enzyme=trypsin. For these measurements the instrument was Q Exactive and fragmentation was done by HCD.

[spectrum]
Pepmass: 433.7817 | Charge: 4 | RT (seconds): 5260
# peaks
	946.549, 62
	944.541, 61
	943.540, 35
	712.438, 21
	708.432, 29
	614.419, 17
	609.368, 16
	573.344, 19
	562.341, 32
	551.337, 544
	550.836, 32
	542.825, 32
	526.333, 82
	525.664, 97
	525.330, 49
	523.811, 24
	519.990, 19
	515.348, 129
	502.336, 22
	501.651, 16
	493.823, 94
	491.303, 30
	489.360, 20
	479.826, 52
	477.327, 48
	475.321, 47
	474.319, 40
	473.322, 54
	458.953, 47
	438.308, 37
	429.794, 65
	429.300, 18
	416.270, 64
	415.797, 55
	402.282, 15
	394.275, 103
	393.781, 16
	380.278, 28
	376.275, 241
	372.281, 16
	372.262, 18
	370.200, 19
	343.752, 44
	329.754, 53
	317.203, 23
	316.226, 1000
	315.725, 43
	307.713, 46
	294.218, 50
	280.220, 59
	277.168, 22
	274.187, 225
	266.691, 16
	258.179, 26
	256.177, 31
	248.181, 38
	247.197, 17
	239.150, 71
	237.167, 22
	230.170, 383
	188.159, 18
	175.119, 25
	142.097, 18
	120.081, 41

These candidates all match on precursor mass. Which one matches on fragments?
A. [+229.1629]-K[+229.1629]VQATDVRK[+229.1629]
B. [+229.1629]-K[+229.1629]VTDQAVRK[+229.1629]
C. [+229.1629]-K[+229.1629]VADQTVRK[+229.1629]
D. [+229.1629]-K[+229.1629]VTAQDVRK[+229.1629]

[+229.1629]-K[+229.1629]VTAQDVRK[+229.1629], candidate D.

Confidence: 99%
Annotation: 230.170 = whole tag | 256.177 = VR internal | 258.179 = y2-NH3²⁺ | 266.691 = y2²⁺ | 294.218 = b1²⁺ | 307.713 = y3-NH3²⁺ | 316.226 = y3²⁺ | 343.752 = b2²⁺ | 376.275 = y1 | 394.275 = b3²⁺ | 429.794 = b4²⁺ | 493.823 = b5²⁺ | 515.348 = y2-NH3 | 523.811 = y7²⁺ | 542.825 = b6-NH3²⁺ | 551.337 = b6²⁺ | 573.344 = y8²⁺ | 614.419 = y3-NH3